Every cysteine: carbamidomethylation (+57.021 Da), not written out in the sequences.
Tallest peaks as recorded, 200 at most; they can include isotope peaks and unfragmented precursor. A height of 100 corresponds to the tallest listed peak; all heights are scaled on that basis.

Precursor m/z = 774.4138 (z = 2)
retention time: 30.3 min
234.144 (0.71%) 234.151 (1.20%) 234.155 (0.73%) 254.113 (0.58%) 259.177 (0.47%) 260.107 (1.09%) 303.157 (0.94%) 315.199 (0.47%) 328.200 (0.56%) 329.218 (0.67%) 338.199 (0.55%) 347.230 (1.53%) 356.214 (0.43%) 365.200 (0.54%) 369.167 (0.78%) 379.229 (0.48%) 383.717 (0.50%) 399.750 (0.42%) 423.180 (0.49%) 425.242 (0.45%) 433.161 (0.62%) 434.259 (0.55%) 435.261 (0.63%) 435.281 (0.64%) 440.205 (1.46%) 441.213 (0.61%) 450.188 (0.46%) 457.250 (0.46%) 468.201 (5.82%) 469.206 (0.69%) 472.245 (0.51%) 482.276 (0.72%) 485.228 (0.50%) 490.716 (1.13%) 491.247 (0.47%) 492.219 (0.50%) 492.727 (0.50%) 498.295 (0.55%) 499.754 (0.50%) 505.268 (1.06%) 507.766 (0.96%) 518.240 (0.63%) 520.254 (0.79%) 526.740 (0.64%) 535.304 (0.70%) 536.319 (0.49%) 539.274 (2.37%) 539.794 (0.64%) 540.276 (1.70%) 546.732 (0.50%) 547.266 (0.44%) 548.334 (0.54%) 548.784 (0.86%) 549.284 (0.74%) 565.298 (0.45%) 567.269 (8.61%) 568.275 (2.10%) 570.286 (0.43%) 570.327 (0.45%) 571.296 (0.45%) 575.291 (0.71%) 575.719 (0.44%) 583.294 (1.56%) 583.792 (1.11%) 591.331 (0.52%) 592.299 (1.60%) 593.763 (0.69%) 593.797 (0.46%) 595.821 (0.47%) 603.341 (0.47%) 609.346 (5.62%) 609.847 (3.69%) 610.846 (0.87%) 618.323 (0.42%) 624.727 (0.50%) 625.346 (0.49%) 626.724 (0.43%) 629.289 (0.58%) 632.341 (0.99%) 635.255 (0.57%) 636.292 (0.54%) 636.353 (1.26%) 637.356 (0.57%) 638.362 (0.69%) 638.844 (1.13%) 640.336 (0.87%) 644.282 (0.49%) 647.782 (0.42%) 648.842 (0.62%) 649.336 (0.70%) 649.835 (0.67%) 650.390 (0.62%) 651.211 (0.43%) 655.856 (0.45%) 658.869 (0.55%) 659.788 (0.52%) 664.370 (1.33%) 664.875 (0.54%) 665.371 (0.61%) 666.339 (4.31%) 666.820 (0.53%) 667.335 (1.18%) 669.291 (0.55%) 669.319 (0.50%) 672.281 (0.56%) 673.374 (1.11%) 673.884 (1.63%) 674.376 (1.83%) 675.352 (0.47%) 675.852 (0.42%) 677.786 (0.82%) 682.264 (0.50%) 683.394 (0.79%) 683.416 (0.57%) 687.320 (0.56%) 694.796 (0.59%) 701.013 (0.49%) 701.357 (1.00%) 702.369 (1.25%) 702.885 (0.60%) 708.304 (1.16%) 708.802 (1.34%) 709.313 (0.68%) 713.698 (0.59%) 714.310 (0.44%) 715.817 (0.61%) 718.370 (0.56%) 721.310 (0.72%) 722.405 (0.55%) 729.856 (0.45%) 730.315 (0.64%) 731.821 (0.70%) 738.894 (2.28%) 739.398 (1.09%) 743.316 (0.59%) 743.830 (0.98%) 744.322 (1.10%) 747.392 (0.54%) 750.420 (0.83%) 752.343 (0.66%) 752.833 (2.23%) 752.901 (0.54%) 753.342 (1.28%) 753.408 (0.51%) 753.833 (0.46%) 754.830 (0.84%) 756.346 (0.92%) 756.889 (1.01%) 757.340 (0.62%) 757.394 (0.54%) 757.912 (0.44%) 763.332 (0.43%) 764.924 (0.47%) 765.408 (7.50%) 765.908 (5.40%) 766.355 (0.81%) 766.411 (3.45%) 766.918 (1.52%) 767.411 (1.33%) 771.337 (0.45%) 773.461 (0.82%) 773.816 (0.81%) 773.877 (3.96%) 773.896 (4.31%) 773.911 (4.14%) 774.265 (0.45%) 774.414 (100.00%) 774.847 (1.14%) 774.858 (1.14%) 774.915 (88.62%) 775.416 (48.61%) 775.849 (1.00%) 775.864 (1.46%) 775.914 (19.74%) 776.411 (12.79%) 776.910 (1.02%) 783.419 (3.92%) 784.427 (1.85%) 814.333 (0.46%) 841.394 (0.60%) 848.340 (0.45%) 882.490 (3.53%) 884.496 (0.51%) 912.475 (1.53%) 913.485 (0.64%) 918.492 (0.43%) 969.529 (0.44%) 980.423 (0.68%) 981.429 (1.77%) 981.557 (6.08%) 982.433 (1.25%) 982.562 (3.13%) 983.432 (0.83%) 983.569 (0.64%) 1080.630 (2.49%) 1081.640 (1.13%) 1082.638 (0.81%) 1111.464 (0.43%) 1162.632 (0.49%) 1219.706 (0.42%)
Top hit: AMGAHVVVFTTSLSK
Est. probability: 0.99
Modifications: none
Theoretical neutral mass: 1546.8177 Da
Precursor mass error: -3.0 ppm
Cleavages seen: 14 of 14
Marked peaks: 234.144 = y2+, 260.107 = b3+, 329.218 = y3-H2O+, 347.230 = y3+, 434.259 = y4+, 440.205 = a5+, 450.188 = b5-H2O+, 468.201 = b5+, 469.206 = b5+ isotope, 482.276 = y9-H2O++, 535.304 = y5+, 539.274 = a6+, 540.276 = a6+ isotope, 548.784 = b11-H2O++, 549.284 = b11-H2O++ isotope, 567.269 = b6+, 568.275 = b6+ isotope, 592.299 = b12-H2O++, 609.346 = y11++, 609.847 = y11++ isotope, 636.353 = y6+, 637.356 = y6+ isotope, 648.842 = b13-H2O++, 664.370 = y13-H2O++, 664.875 = y13-H2O++ isotope, 665.371 = y13-H2O++ 2nd isotope, 666.339 = b7+, 673.374 = y13++, 701.357 = b14++, 738.894 = y14++, 739.398 = y14++ isotope, 747.392 = b8-H2O+, 765.408 = b8+, 766.411 = b8+ isotope, 767.411 = b8+ 2nd isotope, 774.414 = p++, 774.915 = p++ isotope, 775.416 = p++ 2nd isotope, 775.914 = p++ 3rd isotope, 783.419 = y7+, 784.427 = y7+ isotope, 882.490 = y8+, 912.475 = b9+, 913.485 = b9+ isotope, 981.557 = y9+, 982.562 = y9+ isotope, 983.569 = y9+ 2nd isotope, 1080.630 = y10+, 1081.640 = y10+ isotope, 1082.638 = y10+ 2nd isotope

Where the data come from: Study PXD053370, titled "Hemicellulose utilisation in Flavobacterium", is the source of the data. The sample was prepared from Flavobacterium sp. F52. Sample conditions: material: whole cells; medium: minimal A medium with glucose. Digestion of the proteins employed trypsin. Instrument of acquisition: Orbitrap Fusion.